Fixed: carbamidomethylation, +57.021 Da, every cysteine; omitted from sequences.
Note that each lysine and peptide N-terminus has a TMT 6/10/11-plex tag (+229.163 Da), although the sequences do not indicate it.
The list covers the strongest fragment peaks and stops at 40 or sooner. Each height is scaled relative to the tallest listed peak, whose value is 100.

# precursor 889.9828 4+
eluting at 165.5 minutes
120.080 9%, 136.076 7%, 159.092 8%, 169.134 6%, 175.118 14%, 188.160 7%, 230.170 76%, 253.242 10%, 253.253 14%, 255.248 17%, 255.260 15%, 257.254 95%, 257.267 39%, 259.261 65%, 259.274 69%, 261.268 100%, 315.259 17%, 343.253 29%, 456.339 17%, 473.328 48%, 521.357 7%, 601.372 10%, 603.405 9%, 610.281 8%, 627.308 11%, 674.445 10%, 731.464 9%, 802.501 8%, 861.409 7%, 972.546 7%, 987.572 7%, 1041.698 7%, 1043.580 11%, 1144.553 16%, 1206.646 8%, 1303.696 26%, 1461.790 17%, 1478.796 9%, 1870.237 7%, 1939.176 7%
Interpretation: LLFAGAGQEFEDDRLTGDSWAAFKPK 0.90
Modifications: only the fixed ones
Formula: C155[13C]12H253N36[15N]3O46
Calculated mass: 3555.8971 Da
Matched intensity: 29%
Bond coverage: 8 of 25
Measured neutral mass: 3555.902 Da
Residues whose order the peaks leave open: G7-Q8, E9-K24, P25-K26
Peak annotations:
* 120.080 = immonium F
* 159.092 = immonium W
* 230.170 = whole tag
* 315.259 = a1
* 343.253 = b1
* 456.339 = b2
* 473.328 = y2
* 603.405 = b3
* 674.445 = b4
* 731.464 = b5
* 802.501 = b6
* 987.572 = b8

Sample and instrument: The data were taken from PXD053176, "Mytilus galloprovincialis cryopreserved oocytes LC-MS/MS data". Sample species: Mytilus galloprovincialis. Experimental condition: material: oocytes; multiplexed conditions: seawater control, DMSO 1.5 M, ethylene glycol 1.5 M, each cryoprotectant with flash freezing or monitored slow freezing; fraction: 7. Enzyme: trypsin. Instrument: LTQ Orbitrap Elite.